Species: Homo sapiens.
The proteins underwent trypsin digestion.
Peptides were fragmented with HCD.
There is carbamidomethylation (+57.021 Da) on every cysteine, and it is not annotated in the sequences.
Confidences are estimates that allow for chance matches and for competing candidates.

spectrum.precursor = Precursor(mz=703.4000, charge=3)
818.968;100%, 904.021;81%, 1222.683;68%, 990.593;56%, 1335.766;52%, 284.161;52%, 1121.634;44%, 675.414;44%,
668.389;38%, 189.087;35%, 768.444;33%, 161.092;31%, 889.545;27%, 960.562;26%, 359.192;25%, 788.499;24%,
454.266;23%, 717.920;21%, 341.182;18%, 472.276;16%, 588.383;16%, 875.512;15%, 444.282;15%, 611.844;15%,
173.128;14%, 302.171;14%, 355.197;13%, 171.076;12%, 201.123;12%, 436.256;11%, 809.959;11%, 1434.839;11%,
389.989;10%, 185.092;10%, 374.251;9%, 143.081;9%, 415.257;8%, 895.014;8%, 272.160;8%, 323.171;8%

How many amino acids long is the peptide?
Length: 20 residues.

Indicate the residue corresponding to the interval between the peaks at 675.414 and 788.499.
It works out to 113.085, which fits leucine or isoleucine (L/I) (residue mass 113.084).

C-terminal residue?
Lysine (K)

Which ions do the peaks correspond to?
374.251 y3
588.383 y5
675.414 y6
788.499 y7
889.545 y8
990.593 y9
1121.634 y10
1222.683 y11
611.844 y11++
1335.766 y12
668.389 y12++
1434.839 y13
717.920 y13++
768.444 y14++
818.968 y15++
875.512 y16++
904.021 y17++
960.562 y18++
189.087 b2
302.171 b3
359.192 b4
472.276 b5
809.959 y15-H2O++
895.014 y17-H2O++
171.076 b2-H2O
284.161 b3-H2O
341.182 b4-H2O
454.266 b5-H2O
161.092 a2
444.282 a5
173.128 internal SL-CO
201.123 internal SL
272.160 internal GIT
415.257 internal ITTV

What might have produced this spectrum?
TSLGITTVLTMTTLSTIARK
P(correct): 90%

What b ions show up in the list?
b2, b3, b4 and b5.

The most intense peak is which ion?
The ion observed at m/z 818.968 is y15++. It represents the last 15 residues (TTVLTMTTLSTIARK), charge 2+.

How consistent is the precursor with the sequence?
Error in ppm: -6.7 (calculated m/z 703.4047).

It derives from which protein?
Gamma-aminobutyric acid receptor subunit gamma-1 (GABRG1, Q8N1C3), residues 303 to 322; it is shared, with other genes numbering 1.